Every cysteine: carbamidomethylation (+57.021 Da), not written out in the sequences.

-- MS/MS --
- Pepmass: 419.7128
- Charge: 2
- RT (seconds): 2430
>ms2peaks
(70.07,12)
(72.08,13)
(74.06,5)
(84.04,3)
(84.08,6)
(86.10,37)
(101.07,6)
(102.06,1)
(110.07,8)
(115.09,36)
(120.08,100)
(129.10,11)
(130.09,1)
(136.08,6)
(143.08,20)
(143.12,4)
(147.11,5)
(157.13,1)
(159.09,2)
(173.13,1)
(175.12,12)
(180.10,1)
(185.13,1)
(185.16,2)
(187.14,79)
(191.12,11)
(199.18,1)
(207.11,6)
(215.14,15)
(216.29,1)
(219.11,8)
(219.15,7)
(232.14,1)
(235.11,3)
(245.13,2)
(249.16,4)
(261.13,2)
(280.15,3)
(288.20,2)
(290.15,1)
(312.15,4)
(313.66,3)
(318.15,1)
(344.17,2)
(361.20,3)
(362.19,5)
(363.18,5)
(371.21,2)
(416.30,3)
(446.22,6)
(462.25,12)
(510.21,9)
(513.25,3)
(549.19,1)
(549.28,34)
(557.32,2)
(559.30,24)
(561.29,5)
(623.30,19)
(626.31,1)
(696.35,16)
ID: AAFSTWR, 99%
Molecular formula: C39H55N11O10 | Theoretical neutral mass: 837.4133 Da | Explained intensity: 41%
Peak labels: imm(T) at 74.06; a(2) at 115.09; imm(F) at 120.08; b(2) at 143.08; imm(W) at 159.09; y(1) at 175.12; b(3) at 290.15; y(2)-NH3 at 344.17; y(2) at 361.20; y(3) at 462.25; y(4) at 549.28; y(5) at 696.35

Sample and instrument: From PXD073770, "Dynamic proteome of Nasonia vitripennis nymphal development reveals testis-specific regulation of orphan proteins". In terms of species, the sample is from Nasonia vitripennis. The digest was prepared with trypsin. The spectra were recorded on Q Exactive HF.